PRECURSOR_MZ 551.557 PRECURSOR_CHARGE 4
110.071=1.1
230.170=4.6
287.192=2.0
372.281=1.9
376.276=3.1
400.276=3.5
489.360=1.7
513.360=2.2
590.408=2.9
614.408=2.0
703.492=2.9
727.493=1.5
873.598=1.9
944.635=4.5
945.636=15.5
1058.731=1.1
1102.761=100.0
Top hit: [+229.1629]-YAAELHLVHWNTK[+229.1629]Y
Confidence: 55%
Observed mass: 2202.199 Da
Labelled peaks: imm. H at 110.071 | cleaved tag at 230.170

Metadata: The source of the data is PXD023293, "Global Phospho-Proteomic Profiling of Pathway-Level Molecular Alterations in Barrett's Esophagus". The sample material stems from Homo sapiens. Digestion protease: trypsin. Instrument | Q Exactive HF-X. Multiply charged fragments may be listed at their singly charged m/z, since the data were charge-deconvoluted.